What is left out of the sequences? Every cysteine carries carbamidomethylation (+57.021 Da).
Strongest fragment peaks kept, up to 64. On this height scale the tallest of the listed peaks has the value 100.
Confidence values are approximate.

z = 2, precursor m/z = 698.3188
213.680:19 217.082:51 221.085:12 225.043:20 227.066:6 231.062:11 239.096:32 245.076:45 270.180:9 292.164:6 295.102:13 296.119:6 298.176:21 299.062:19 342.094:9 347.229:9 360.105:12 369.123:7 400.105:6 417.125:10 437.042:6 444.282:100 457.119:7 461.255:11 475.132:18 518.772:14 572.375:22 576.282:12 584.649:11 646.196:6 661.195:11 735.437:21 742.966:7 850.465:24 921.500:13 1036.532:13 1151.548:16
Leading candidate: DEDDADYKPK(+72.02)K
Posterior probability: 0.90
Error: +2.1 ppm; Matched intensity: 74%; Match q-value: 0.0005; Observed mass: 1394.623 Da; Order not fixed by the main ion series: D1-E2, K10-K11
Annotation:
a2 217.082
b2-H2O 227.066
DD internal 231.062
b2 245.076
PK(+72.02)-CO internal 270.180
YK internal 292.164
PK(+72.02) internal 298.176
b3-H2O 342.094
y2 347.229
b3 360.105
DDAD internal 417.125
y3 444.282
b4-H2O 457.119
y7^2 461.255
b4 475.132
y8^2 518.772
y4 572.375
y9^2 576.282
b6 661.195
y5 735.437
y6 850.465
y7 921.500
y8 1036.532
y9 1151.548

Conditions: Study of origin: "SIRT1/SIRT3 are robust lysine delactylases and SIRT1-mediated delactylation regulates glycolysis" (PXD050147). Organism of origin: Homo sapiens. The study asks whether the sirtuins SIRT1 and SIRT3 remove lysine lactylation (Kla) and which proteins they target. Proteins from wild-type, SIRT1 knockout and SIRT3 knockout HepG2 cells were digested, and lactylated or acetylated peptides were enriched with pan-specific antibodies and quantified. Sample details: strain: HepG2; material: cells; health: hepatoblastoma; genotype: wild type; extract: lysine lactylation peptide enrichment (pan anti-Kla). Peptides were generated by digestion with trypsin. The peptide ions were fragmented by HCD; the mass spectrometer was Q Exactive HF.